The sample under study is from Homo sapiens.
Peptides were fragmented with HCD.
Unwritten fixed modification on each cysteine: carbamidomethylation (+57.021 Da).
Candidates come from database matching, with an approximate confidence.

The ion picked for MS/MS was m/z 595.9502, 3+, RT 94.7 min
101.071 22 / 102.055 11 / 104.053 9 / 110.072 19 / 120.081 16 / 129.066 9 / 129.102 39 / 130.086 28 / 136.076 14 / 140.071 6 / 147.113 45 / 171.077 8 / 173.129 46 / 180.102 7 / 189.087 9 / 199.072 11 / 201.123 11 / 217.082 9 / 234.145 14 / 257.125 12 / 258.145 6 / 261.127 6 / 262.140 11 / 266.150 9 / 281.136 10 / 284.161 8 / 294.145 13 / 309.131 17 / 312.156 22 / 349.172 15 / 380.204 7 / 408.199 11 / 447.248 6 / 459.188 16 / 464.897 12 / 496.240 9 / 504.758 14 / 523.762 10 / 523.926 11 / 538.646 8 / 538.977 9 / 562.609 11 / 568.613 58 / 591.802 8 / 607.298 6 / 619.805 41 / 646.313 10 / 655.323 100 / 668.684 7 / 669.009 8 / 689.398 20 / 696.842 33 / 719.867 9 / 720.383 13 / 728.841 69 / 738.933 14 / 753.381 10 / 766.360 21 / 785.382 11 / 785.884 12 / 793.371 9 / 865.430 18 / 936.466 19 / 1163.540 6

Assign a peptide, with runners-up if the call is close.
ESIM(ox)ATEDRQLFSDK
Probability: 0.99
Alternatives: none

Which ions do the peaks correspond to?
Q immonium = 101.071 | a1+ = 102.055 | M immonium = 104.053 | F immonium = 120.081 | y1-H2O+ = 129.102 | y1-NH3+ = 130.086 | y1+ = 147.113 | int SI-CO = 173.129 | a2+ = 189.087 | b2-H2O+ = 199.072 | int SI = 201.123 | b2+ = 217.082 | int IM(ox) = 261.127 | y2+ = 262.140 | b3-H2O+ = 312.156 | y3+ = 349.172 | y7++ = 447.248 | b4-H2O+ = 459.188 | y4+ = 496.240 | y8++ = 504.758 | y13+++ = 523.926 | y10++ = 619.805 | y11-H2O++ = 646.313 | y11++ = 655.323 | y12-CH4SO++ = 696.842 | y12++ = 728.841 | y13-CH4SO++ = 753.381 | y13++ = 785.382 | y13++ 13C = 785.884